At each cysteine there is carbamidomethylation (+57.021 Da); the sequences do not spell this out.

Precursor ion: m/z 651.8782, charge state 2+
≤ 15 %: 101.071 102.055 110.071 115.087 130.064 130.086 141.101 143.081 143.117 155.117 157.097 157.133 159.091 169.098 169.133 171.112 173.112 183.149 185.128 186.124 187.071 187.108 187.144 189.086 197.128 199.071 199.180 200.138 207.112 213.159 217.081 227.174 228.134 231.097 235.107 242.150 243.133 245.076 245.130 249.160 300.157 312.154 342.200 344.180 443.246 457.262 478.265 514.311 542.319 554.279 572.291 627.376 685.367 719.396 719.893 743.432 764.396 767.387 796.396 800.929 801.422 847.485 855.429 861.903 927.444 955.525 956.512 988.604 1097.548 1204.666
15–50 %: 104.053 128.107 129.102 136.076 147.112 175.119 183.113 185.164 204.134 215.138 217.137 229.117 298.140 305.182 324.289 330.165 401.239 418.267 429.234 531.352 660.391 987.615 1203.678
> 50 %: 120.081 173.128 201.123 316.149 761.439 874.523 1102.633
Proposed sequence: VTDIITELLTGK
Match confidence: tentative
Close rivals: VTDLITELLTGK (tentative)
I/L variants: identical fragment masses.
Measured neutral mass: 1301.742 Da
Fragment ions for the leading candidate:
- 102.055: immonium E
- 129.102: y1-H2O
- 130.086: y1-NH3
- 147.112: y1
- 173.128: a2
- 183.113: b2-H2O
- 186.124: y2-H2O
- 187.108: y2-NH3
- 187.144: int IT-CO
- 189.086: int TD-CO
- 197.128: int IT-H2O
- 199.071: int TD-H2O
- 199.180: int II-CO
- 201.123: b2
- 204.134: y2
- 215.138: int IT
- 217.081: int TD
- 227.174: int II
- 229.117: int DI
- 231.097: int TE
- 243.133: int EL
- 298.140: b3-H2O
- 305.182: y3
- 312.154: int TDI-H2O
- 316.149: b3
- 330.165: int TDI
- 342.200: int DII
- 344.180: int ITE
- 401.239: y4-NH3
- 418.267: y4
- 429.234: b4
- 443.246: int TDII
- 457.262: int IITE
- 531.352: y5
- 542.319: b5
- 660.391: y6
- 743.432: y7-H2O
- 761.439: y7
- 874.523: y8
- 987.615: y9
- 1102.633: y10
- 1203.678: y11

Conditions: Digestion: trypsin.